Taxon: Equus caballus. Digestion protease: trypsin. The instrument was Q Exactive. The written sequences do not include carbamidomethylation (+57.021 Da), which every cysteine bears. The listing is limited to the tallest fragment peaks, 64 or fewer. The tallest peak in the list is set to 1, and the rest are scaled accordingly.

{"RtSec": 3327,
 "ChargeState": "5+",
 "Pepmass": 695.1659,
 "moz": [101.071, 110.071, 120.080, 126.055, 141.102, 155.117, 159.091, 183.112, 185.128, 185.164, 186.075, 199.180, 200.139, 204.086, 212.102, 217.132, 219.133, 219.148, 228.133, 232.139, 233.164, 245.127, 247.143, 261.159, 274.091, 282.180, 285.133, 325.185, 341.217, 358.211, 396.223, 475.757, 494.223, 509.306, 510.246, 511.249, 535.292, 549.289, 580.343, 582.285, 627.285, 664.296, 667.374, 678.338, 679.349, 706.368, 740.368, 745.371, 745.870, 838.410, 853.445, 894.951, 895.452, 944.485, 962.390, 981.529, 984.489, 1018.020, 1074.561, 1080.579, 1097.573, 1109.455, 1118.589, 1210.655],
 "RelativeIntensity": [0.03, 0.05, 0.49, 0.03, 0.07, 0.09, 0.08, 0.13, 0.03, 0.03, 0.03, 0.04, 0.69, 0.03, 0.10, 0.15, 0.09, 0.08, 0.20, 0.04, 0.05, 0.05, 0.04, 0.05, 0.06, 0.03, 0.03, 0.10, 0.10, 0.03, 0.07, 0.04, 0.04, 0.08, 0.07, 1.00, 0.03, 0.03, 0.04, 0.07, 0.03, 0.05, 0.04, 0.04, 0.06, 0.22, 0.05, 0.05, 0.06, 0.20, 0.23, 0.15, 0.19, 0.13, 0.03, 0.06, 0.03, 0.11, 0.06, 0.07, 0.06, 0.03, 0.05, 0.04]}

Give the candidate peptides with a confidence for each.
NLLIFHVDQPFLFVLWDQQHKFPVFMGR
Assignment confidence: 99%

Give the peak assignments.
232.139  y2
510.246  y4
706.368  y6
981.529  y8
1118.589  y9
745.371  y12++
838.410  y13++
894.951  y14++
944.485  y15++
1018.020  y16++
1074.561  y17++
228.133  b2
341.217  b3
1080.579  b9
679.349  y11-NH3++
200.139  a2
217.132  int PF-CO
219.148  int FV-CO
233.164  int IF-CO
245.127  int PF
247.143  int FV
261.159  int IF
285.133  int FH
358.211  int PFL
101.071  imm(Q)
110.071  imm(H)
120.080  imm(F)
159.091  imm(W)
745.870  y12++ M+1
895.452  y14++ M+1

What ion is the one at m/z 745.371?
m/z 745.371 represents y12++, namely the last 12 residues (DQQHKFPVFMGR), charge 2+.